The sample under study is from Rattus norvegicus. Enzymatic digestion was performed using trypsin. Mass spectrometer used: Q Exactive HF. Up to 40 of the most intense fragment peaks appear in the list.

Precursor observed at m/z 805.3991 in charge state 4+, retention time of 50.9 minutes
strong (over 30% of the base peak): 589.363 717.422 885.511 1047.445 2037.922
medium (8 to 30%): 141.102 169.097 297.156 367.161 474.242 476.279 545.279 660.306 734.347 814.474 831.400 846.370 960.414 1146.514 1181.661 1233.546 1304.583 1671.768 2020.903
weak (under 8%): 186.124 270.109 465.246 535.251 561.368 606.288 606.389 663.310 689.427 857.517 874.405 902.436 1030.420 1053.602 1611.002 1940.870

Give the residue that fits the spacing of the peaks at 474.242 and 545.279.
They sit 71.037 apart, and that matches alanine (A) (residue mass 71.037).

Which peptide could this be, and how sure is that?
{"[TMTpro]-GNLQPAPAQPPGDPAAQASVSNGEDAGGGAGR": "99%"}

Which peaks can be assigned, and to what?
474.242 -> y6, 545.279 -> y7 +A, 660.306 -> y8 +D, 846.370 -> y10 +GE, 960.414 -> y11 +N, 1047.445 -> y12 +S, 1146.514 -> y13 +V, 1233.546 -> y14 +S, 1304.583 -> y15 +A, 1671.768 -> y19, 1940.870 -> y22 +PGD, 2037.922 -> y23 +P, 476.279 -> b2 +[TMTpro]-GN, 589.363 -> b3 +L, 717.422 -> b4 +Q, 814.474 -> b5 +P, 885.511 -> b6 +A, 1053.602 -> b8 +PA, 1181.661 -> b9 +Q, 1030.420 -> y12-NH3, 2020.903 -> y23-NH3, 561.368 -> a3, 689.427 -> a4, 857.517 -> a6, 141.102 -> PA-CO internal, 169.097 -> PA internal, 270.109 -> PGD internal, 297.156 -> QPA internal, 367.161 -> PPGD internal, 465.246 -> PAPAQ internal, 535.251 -> PPGDPA internal

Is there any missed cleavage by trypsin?
No.

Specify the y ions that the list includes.
y6, y7, y8, y10, y11, y12, y13, y14, y15, y19, y22 and y23.